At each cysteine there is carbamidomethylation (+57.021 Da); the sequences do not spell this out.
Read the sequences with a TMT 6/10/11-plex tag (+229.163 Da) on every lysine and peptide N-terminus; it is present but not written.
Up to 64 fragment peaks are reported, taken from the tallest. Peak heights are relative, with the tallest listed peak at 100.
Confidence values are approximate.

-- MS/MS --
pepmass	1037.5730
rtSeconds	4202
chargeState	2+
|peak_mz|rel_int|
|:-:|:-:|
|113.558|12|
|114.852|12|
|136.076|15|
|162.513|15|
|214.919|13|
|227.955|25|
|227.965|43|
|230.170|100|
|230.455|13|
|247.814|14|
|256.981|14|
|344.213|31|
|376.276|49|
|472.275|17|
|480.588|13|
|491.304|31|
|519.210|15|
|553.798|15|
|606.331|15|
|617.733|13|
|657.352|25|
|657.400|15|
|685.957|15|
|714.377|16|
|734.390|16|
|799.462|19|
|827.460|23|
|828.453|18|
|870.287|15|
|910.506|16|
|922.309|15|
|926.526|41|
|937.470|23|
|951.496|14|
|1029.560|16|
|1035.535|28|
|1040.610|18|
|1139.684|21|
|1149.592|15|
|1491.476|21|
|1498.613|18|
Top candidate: NQGQGLVIVAMQDDK
Confidence in the match: 0.99
Monoisotopic mass: 2073.1294 Da
Error: +1.0 ppm
Share of listed intensity explained: 46%
Cleavages seen: 11 of 14
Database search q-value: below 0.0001
Precursor neutral mass: 2073.131 Da
Order not shown by the fragments: G3-Q4, V9-M11
Ions assigned:
| m/z | ion |
|---|---|
| 376.276 | y1 |
| 491.304 | y2 |
| 606.331 | y3 |
| 734.390 | y4 |
| 1035.535 | y7 |
| 344.213 | b1 |
| 472.275 | b2 |
| 657.352 | b4 |
| 714.377 | b5 |
| 827.460 | b6 |
| 926.526 | b7 |
| 799.462 | a6 |
| 230.170 | intact tag |

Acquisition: The sample derives from Drosophila melanogaster. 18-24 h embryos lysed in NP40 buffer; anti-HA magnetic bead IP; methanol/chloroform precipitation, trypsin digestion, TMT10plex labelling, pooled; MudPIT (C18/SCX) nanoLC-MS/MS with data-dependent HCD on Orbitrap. Protein digestion was performed with trypsin. Data were collected with HCD fragmentation on Orbitrap Fusion.